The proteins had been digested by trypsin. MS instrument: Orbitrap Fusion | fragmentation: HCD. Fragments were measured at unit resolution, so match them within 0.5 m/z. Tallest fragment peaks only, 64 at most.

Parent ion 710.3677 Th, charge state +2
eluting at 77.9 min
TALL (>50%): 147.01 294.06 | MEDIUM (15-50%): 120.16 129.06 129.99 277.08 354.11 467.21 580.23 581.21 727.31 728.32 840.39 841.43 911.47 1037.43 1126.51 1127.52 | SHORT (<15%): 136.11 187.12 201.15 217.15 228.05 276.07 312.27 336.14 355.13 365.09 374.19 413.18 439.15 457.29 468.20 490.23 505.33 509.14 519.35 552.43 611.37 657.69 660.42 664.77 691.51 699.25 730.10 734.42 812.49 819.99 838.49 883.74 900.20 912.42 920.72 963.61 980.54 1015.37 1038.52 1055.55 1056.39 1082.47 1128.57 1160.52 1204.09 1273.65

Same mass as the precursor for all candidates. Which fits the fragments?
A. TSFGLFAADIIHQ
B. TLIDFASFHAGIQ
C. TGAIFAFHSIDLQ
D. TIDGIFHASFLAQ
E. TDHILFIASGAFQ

TDHILFIASGAFQ, choice E. Matched b and y ions stand at 4 for A, 5 for B, 6 for C, 3 for D and 15 for E.

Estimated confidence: 0.99
Ion assignments: 147.01 is y1+, 294.06 is y2+, 365.09 is y3+, 509.14 is y5+, 217.15 is b2+, 354.11 is b3+, 467.21 is b4+, 727.31 is b6+, 911.47 is b8+, 1055.55 is b10+, 1126.51 is b11+, 1273.65 is b12+, 129.06 is y1-H2O+, 129.99 is y1-NH3+, 276.07 is y2-H2O+, 277.08 is y2-NH3+, 336.14 is b3-H2O+, 980.54 is b9-H2O+, 1037.43 is b10-H2O+, 439.15 is a4+, 699.25 is a6+, 812.49 is a7+, 580.23 is y6+ or b5+, 840.39 is y8+ or b7+, 120.16 is imm(F), 355.13 is b3+ isotope, 468.20 is b4+ isotope, 728.32 is b6+ isotope, 912.42 is b8+ isotope, 1056.39 is b10+ isotope